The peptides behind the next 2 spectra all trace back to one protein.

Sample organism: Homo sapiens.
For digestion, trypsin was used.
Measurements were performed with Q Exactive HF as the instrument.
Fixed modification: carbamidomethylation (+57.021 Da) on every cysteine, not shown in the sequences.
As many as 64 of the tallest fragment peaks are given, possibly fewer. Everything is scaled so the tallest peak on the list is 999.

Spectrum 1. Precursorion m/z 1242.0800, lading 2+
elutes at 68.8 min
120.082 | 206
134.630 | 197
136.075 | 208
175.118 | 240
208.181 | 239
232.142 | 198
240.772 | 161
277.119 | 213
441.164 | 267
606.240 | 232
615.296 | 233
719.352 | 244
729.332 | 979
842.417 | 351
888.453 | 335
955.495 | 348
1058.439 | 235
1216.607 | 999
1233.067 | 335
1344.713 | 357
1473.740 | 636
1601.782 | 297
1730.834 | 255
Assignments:
mz,ion
120.082,Imm-F
136.075,Imm-Y
175.118,y(1)
277.119,int FE
441.164,b(4)-H2O
606.240,b(5)
615.296,y(4)
729.332,y(5)
842.417,y(6)
955.495,y(7)
1216.607,y(9)
1233.067,parent-H2O^2
1344.713,y(10)
1473.740,y(11)
1601.782,y(12)
1730.834,y(13)
Peptide matches:
#1 EVDDFFEQEKNFLINYYNR (almost certain)

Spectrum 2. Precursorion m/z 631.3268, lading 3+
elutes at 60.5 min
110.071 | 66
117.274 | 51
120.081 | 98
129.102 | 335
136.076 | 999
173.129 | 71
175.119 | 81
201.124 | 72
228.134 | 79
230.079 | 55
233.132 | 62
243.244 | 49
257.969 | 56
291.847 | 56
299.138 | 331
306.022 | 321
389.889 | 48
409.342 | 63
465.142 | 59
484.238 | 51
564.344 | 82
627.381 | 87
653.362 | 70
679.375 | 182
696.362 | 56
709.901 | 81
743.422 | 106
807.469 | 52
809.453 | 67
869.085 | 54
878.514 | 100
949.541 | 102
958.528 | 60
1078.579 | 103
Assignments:
mz,ion
136.076,Imm-Y
175.119,y(1)
228.134,int LN
299.138,a(2)
564.344,y(4)
653.362,y(11)^2
679.375,y(5)
709.901,y(12)^2
807.469,y(6)
878.514,y(7)
949.541,y(8)
1078.579,y(9)
Peptide matches:
#1 YYM(ox)LNIEAAKDLLYR (almost certain)

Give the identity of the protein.
Sorting nexin-5 (SNX5, Q9Y5X3).

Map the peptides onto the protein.
EVDDFFEQEKNFLINYYNR (204-222), YYMLNIEAAKDLLYR (297-311).

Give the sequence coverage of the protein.
Coverage = 34/404 residues = 8%.